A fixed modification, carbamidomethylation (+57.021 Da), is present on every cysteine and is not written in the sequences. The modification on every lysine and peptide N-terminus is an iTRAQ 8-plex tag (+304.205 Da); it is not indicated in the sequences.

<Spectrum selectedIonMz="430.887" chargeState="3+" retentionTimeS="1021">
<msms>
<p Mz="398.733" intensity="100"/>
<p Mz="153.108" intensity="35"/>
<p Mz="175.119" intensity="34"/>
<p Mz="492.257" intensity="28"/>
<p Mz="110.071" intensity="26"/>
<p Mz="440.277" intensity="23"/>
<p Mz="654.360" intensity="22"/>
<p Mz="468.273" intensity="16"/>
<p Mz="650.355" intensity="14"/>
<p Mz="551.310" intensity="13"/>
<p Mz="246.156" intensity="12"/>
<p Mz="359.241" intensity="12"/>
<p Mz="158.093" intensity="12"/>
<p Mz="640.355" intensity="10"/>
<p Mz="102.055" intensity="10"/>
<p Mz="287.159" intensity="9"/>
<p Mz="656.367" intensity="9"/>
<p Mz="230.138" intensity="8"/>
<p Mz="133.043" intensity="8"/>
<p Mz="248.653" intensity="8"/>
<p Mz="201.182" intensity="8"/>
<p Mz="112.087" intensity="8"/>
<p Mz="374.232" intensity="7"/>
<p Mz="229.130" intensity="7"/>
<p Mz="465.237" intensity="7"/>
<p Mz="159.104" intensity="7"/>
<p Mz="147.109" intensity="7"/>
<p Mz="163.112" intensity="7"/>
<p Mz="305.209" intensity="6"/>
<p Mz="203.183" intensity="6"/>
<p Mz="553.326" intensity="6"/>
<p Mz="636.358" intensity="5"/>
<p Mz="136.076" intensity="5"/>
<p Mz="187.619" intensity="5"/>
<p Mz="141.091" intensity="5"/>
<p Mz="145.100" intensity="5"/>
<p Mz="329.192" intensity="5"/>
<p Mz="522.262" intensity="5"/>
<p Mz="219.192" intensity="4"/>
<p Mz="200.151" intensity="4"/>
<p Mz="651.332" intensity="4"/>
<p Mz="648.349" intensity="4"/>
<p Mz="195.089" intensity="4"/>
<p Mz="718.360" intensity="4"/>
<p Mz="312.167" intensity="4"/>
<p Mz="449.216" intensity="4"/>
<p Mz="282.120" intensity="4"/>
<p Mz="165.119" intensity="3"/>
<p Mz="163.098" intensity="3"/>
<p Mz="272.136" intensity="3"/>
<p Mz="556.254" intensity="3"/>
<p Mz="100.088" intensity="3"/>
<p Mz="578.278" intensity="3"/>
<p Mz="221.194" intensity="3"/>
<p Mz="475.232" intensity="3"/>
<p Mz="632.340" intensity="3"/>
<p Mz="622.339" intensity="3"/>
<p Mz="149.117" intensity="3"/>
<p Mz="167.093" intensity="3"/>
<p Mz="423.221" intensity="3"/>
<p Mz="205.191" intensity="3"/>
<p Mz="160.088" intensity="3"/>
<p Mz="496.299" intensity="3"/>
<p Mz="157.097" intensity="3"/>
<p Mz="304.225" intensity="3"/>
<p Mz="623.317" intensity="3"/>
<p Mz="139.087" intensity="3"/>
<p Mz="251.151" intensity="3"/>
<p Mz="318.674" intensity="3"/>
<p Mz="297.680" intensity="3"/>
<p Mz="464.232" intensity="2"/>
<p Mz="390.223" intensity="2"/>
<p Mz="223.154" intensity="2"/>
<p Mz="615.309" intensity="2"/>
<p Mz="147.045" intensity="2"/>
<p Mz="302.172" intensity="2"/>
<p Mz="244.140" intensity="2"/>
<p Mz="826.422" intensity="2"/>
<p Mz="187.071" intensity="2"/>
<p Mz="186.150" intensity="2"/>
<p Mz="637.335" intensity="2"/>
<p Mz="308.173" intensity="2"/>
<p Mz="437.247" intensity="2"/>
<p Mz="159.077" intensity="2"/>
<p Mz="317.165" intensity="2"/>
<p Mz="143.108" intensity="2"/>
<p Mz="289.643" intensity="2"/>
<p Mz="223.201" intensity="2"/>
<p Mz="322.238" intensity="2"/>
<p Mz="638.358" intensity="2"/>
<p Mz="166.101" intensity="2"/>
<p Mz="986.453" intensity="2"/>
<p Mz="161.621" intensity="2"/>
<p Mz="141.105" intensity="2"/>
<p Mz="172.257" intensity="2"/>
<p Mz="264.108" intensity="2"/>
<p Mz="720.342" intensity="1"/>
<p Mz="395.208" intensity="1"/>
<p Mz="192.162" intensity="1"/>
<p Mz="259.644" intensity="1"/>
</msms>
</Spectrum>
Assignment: CGESGHLAR
Chance of being right: 99%
Alternatives: nothing close
Chemical formula: C45[13C]7H87N18[15N]O17S | Intensity explained: 28% | Measured neutral mass: 1289.639 Da
Fragment ions: 175.119 = y1; 110.071 = immonium H; 246.156 = y2; 359.241 = y3; 158.093 = y1-NH3; 640.355 = y6; 102.055 = immonium E; 133.043 = immonium C(cam); 248.653 = y4^2; 112.087 = immonium R-NH3; 229.130 = y2-NH3; 465.237 = b1; 553.326 = y5; 522.262 = b2; 312.167 = y6-NH3^2; 282.120 = internal-SGH; 622.339 = y6-H2O; 496.299 = y4; 623.317 = a3; 826.422 = y8; 308.173 = internal-GHL; 437.247 = a1; 264.108 = internal-SGH-H2O

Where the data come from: The sample was obtained from Capra hircus. Sample details: strain: Anhui white goat; material: ovary; itraq mix: prepubertal and pubertal ovaries. Proteins were subjected to digestion with trypsin. What were the spectra measured on? Q Exactive HF.